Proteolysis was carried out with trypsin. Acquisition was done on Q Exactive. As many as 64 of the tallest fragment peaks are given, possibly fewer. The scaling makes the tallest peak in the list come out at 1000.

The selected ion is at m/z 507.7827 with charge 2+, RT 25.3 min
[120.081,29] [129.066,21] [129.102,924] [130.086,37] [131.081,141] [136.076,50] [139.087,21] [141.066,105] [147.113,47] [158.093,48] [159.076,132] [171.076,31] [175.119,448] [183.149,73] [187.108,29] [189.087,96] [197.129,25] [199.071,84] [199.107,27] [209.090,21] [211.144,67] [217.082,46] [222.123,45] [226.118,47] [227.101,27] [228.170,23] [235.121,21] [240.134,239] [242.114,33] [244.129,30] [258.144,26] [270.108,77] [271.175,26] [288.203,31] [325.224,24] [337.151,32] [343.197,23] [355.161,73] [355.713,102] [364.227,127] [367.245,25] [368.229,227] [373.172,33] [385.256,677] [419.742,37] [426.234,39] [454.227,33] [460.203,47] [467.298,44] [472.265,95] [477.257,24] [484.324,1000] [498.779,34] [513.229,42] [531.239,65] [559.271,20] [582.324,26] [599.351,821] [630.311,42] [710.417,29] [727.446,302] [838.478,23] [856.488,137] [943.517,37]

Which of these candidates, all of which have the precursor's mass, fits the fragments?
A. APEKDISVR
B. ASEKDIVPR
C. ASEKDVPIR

Answer C: ASEKDVPIR. Looking at matched b and y ions, we get 4 for A, 10 for B and 13 for C.

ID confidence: near certain, 99%
Ion assignments: 175.119 -> y1 +R, 288.203 -> y2 +I, 385.256 -> y3 +P, 484.324 -> y4 +V, 599.351 -> y5 +D, 727.446 -> y6 +K, 364.227 -> y6++, 856.488 -> y7 +E, 943.517 -> y8 +S, 472.265 -> y8++, 159.076 -> b2 +AS, 531.239 -> b5 +EKD, 630.311 -> b6 +V, 158.093 -> y1-NH3, 271.175 -> y2-NH3, 367.245 -> y3-H2O, 368.229 -> y3-NH3, 467.298 -> y4-NH3, 582.324 -> y5-NH3, 710.417 -> y6-NH3, 355.713 -> y6-NH3++, 838.478 -> y7-H2O, 419.742 -> y7-H2O++, 141.066 -> b2-H2O, 270.108 -> b3-H2O, 513.229 -> b5-H2O, 131.081 -> a2, 498.779 -> prec-H2O++, 183.149 -> PI-CO internal, 189.087 -> SE-CO internal, 197.129 -> VP internal, 199.071 -> SE-H2O internal, 211.144 -> PI internal, 217.082 -> SE internal, 240.134 -> EK-H2O internal, 244.129 -> KD internal, 258.144 -> EK internal, 343.197 -> KDV internal, 355.161 -> EKD-H2O internal, 373.172 -> EKD internal, 460.203 -> SEKD internal